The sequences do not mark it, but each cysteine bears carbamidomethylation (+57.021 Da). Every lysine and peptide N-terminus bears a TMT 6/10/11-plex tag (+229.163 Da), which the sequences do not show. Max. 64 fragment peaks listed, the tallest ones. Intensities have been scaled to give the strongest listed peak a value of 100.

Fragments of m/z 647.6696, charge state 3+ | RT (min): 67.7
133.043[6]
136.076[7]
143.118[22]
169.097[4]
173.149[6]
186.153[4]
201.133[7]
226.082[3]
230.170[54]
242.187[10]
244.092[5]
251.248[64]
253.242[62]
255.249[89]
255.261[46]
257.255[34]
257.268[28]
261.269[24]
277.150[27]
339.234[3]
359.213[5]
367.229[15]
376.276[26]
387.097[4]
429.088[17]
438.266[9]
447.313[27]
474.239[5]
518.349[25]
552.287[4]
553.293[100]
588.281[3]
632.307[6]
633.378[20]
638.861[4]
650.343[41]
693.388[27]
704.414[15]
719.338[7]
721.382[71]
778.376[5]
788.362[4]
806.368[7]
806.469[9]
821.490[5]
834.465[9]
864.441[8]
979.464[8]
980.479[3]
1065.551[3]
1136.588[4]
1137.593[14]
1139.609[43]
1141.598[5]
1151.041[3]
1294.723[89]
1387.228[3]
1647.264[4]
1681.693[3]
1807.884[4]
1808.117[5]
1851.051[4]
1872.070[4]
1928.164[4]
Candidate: HADPAIQDCADAAK, confident, 99%
Modified residues: only the fixed ones
Molecular formula: C76[13C]8H135N21[15N]2O27S
Mass error: +2.2 ppm
Share of listed intensity explained: 42%
Backbone bonds with an ion: 13 of 13
From protein: ATPase family AAA domain containing 3A (A0A3Q2EJQ0)
Taxon: Cyprinodon variegatus
Neutral mass: 1939.987 Da
Order not fixed by the main ion series: none
Annotation:
  553.293 b3
  721.382 b5
  230.170 tag ion
  650.343 b4
  693.388 a5
  447.313 y2
  277.150 b3²⁺
  376.276 y1
  518.349 y3
  633.378 y4
  704.414 y5
  367.229 b1
  834.465 b6
  438.266 b2
  806.469 a6
  979.464 y7
  864.441 y6
  133.043 immonium C(cam)
  339.234 a1

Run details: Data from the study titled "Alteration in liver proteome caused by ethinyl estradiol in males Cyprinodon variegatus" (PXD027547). Species sampled: Cyprinodon variegatus. Experimental condition: run type: fraction series; material: liver; sex: male; TMT mix: 5 ethinyl estradiol 100 ng/L pools and 5 solvent control (DMSO) pools; time: 7 days exposure. The proteins underwent trypsin digestion. The instrument in this experiment was LTQ Orbitrap Elite.